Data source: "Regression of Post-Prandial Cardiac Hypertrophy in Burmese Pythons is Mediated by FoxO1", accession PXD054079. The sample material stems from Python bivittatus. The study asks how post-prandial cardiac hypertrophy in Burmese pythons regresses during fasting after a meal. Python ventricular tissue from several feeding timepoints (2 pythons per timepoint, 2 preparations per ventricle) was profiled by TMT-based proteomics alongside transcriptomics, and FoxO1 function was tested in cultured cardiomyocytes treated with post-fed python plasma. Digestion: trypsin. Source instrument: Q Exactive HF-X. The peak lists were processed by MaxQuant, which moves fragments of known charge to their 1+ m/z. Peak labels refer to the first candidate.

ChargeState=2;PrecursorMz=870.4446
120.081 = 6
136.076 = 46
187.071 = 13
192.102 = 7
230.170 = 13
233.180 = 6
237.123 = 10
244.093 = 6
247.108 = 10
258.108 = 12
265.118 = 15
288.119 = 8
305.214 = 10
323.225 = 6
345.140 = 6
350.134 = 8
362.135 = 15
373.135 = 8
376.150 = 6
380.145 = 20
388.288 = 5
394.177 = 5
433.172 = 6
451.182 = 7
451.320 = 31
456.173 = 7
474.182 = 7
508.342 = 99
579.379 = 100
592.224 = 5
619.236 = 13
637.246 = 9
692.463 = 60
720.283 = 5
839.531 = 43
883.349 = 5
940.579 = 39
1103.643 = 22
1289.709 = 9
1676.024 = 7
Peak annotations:
m/z 451.320: y1 +K[TMTpro]
m/z 508.342: y2 +G
m/z 579.379: y3 +A
m/z 692.463: y4 +L
m/z 839.531: y5 +F
m/z 940.579: y6 +T
m/z 1103.643: y7 +Y
m/z 1289.709: y9 +GE
m/z 265.118: b2 +YT
m/z 380.145: b3 +D
m/z 451.182: b4 +A
m/z 637.246: b6 +GE
m/z 247.108: b2-H2O
m/z 362.135: b3-H2O
m/z 433.172: b4-H2O
m/z 619.236: b6-H2O
m/z 883.349: b8-H2O
m/z 237.123: a2
m/z 187.071: int DA
m/z 244.093: int DAG
m/z 258.108: int AGE
m/z 288.119: int TDA
m/z 345.140: int TDAG
m/z 350.134: int GEY
m/z 373.135: int DAGE
m/z 120.081: immonium F
m/z 136.076: immonium Y
m/z 305.214: tag ion
Rank 1: YTDAGEYTFLAGK[TMTpro]
ID confidence: firm
Chemical formula: C74[13C]7H119N15[15N]2O25 | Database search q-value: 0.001 | Source protein: Titin (TTN, A0A9F5I8Y1) | Precursor neutral mass: 1738.875 Da | Stretches of unproven order: Y1-T2, G5-E6